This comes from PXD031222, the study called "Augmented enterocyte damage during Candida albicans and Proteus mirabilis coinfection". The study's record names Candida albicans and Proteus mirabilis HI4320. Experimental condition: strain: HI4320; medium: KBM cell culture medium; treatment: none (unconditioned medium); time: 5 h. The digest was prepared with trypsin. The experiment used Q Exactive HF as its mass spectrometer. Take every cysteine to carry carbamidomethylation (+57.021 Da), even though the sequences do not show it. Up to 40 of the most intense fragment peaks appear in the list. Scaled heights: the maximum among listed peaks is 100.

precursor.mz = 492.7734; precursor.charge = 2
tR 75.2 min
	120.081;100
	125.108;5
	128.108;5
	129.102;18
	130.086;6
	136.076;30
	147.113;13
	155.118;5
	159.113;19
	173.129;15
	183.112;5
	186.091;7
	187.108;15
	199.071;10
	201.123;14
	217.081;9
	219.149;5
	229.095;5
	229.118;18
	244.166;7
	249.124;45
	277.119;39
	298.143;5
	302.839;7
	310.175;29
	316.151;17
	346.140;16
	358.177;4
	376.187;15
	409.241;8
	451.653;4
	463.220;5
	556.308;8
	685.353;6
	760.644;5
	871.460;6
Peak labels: 147.113 y1 +K, 310.175 y2 +Y, 409.241 y3 +V, 556.308 y4 +F, 685.353 y5 +E, 871.460 y7 +SV, 201.123 b2 +LS, 129.102 y1-H2O, 130.086 y1-NH3, 183.112 b2-H2O, 173.129 a2, 159.113 SV-CO internal, 187.108 SV internal, 229.118 VE internal, 249.124 EF-CO internal, 277.119 EF internal, 316.151 SVE internal, 358.177 VEF-H2O internal, 376.187 VEF internal, 463.220 SVEF internal, 120.081 immonium F, 136.076 immonium Y
Suggested sequence: LSVEFVYK
Reliability: high, 99%
Molecular formula: C48H73N9O13 | Backbone bonds with an ion: 7 of 7 | Protein: O antigen biosynthesis protein (PMI3197, B4F153) | Protein's organism: Proteus mirabilis | Neutral mass: 983.532 Da